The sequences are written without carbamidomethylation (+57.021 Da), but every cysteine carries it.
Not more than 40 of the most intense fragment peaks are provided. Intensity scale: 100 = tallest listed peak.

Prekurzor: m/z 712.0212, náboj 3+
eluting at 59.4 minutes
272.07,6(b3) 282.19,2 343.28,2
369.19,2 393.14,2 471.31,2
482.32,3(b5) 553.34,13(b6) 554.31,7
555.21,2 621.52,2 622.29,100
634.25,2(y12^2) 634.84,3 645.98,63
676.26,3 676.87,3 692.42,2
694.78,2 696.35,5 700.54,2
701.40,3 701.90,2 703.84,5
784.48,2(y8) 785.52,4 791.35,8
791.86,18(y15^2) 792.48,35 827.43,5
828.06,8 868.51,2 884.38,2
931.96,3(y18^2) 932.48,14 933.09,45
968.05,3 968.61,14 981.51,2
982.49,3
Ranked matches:
1. AEAPLAPGCPEKEPDAVVAGR (high)
Molecular formula: C91H148N26O31S; Matched intensity: 12%; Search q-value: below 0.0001; Measured neutral mass: 2133.042 Da; Residues the ladder does not order: A1-A3, P4-L5, P7-C9, P10-E13, P14-R21

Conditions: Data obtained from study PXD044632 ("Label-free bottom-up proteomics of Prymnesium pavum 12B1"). Sample species: Prymnesium parvum. Recorded for this sample: strain: 12B1; material: lyophilized cell pellet; extract: tryptic peptides (urea/SDS lysate). For digestion, trypsin was used. Acquisition: CID on Orbitrap Fusion. Low-resolution MS/MS; allow 0.5 m/z on fragment masses.